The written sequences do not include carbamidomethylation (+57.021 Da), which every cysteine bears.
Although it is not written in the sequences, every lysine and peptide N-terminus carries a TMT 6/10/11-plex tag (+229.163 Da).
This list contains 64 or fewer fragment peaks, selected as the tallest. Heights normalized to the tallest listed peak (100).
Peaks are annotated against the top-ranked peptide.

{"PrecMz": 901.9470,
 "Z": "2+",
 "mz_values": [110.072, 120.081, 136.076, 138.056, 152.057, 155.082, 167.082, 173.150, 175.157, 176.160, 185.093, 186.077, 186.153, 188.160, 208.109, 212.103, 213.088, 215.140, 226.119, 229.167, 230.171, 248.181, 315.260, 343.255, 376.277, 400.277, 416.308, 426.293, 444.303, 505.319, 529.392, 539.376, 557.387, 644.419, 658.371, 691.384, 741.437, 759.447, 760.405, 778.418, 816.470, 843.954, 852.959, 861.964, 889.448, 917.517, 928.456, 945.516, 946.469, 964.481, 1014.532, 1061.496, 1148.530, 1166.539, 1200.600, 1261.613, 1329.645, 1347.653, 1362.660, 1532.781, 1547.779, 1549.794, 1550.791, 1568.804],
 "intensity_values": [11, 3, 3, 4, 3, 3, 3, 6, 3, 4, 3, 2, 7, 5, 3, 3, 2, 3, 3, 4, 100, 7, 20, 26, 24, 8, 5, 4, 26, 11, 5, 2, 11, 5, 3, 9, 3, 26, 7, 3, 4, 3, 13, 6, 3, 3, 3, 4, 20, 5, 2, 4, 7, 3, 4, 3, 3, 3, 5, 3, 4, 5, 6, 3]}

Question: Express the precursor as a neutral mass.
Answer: 1801.879 Da. Working: subtract the proton mass 1.00728 from the m/z, then multiply by 2.

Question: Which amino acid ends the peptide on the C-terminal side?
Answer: K, that is, lysine.

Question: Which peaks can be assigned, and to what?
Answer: [(230.171, "whole tag"), (759.447, "b5"), (343.255, "b1"), (444.303, "b2"), (376.277, "y1"), (946.469, "y7-H3PO4"), (315.260, "a1"), (852.959, "precursor-H3PO4²⁺"), (557.387, "b3"), (505.319, "y2"), (691.384, "y4"), (760.405, "y5-H3PO4"), (1148.530, "y9-H3PO4"), (1362.660, "y11-H3PO4"), (644.419, "b4"), (529.392, "a3"), (416.308, "a2"), (1061.496, "y8-H3PO4"), (945.516, "b7"), (816.470, "b6"), (1200.600, "b10-H3PO4"), (426.293, "b2-H2O"), (917.517, "a7"), (741.437, "b5-H2O"), (889.448, "y6-H3PO4"), (1261.613, "y10-H3PO4"), (215.140, "internal TL"), (1329.645, "b11-H3PO4"), (539.376, "b3-H2O"), (1014.532, "b8-H3PO4")]

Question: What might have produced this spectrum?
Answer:
- LTLSDGES[Phospho]GEEK (prob. 0.99)